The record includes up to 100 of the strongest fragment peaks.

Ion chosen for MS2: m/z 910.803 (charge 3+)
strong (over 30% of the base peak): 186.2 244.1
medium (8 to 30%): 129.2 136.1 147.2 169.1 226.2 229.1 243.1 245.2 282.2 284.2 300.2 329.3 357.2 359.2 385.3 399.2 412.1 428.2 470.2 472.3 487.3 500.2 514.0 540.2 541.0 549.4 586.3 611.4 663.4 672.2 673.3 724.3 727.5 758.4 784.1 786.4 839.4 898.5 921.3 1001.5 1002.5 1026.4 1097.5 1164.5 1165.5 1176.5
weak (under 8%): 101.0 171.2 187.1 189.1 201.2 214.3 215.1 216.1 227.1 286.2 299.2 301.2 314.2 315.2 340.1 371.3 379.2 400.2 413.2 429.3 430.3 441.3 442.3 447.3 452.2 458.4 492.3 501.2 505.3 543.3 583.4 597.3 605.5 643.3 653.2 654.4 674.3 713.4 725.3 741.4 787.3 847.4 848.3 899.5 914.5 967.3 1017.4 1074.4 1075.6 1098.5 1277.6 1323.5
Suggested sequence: STLK[+57.0215]PEGQQALDQLYSQLSNLDPK (65%) / anything else (35%)
Neutral mass: 2729.387 Da
Peak annotations: 136.1 = imm(Y), 147.2 = y1, 189.1 = b2, 226.2 = y2-H2O, 244.1 = y2, 284.2 = b3-H2O, 357.2 = b6++, 359.2 = y3, 470.2 = b4-NH3, 472.3 = y4, 487.3 = b4, 514.0 = b9++, 549.4 = b10++, 586.3 = y5, 663.4 = b12++, 673.3 = y6, 674.3 = y6 isotope, 713.4 = b6, 727.5 = b13++, 784.1 = b14++, 786.4 = y7, 787.3 = y7 isotope, 898.5 = b8, 899.5 = b8 isotope, 914.5 = y8, 1001.5 = y9, 1002.5 = y9 isotope, 1026.4 = b9, 1097.5 = b10, 1098.5 = b10 isotope, 1164.5 = y10, 1165.5 = y10 isotope, 1277.6 = y11

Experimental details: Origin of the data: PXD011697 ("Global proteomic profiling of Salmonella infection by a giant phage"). Biological source: Salmonella phage SPN3US. Conditions of this sample: material: cells; medium: M9CA medium with glucose. Digested with trypsin. The spectra were recorded on Orbitrap Fusion Lumos. Fragments were measured at unit resolution, so match them within 0.5 m/z.